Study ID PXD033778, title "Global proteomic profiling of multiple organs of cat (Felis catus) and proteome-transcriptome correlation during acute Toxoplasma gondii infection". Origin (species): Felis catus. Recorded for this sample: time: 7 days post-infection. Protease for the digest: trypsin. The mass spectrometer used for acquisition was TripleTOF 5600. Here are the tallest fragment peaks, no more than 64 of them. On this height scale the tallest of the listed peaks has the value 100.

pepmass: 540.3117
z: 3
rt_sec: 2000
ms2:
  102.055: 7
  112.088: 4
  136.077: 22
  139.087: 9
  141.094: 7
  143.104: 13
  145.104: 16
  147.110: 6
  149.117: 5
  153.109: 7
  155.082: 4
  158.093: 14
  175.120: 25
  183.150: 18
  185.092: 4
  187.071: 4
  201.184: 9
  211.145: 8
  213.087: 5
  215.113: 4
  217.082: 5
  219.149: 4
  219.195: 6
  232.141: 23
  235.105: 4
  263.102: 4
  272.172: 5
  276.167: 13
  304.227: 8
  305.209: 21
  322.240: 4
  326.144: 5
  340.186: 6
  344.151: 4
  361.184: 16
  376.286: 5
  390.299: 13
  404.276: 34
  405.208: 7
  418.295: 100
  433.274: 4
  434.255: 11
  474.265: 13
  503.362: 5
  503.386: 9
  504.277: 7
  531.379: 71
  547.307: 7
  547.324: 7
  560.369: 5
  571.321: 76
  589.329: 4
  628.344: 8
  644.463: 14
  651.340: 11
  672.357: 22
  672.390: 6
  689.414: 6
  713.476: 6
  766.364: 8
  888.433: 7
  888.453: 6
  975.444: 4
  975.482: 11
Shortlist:
- (itraq8)-LLLSSETPIEGR (prob. 99%)
Chemical formula: C64[13C]7H123N18[15N]O23; Precursor error: -6.9 ppm; Share of listed intensity explained: 60%; Backbone bonds with an ion: 10 of 11; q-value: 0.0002; From protein: Adipocyte plasma membrane-associated protein (APMAP, A0ABI7VY13); Measured neutral mass: 1617.913 Da; Order not shown by the fragments: S5-E6
Fragment assignments: 102.055 imm. E; 112.088 imm. R-17; 158.093 y1-17; 175.120 y1; 183.150 internal PI-28; 187.071 internal EG; 211.145 internal PI; 215.113 y2-17; 217.082 internal SE; 232.141 y2; 340.186 internal PIE; 344.151 y3-17; 361.184 y3; 390.299 a1; 418.295 b1; 474.265 y4; 503.386 a2; 531.379 b2; 571.321 y5; 644.463 b3; 672.357 y6; 713.476 b4-18; 888.433 y8; 975.482 y9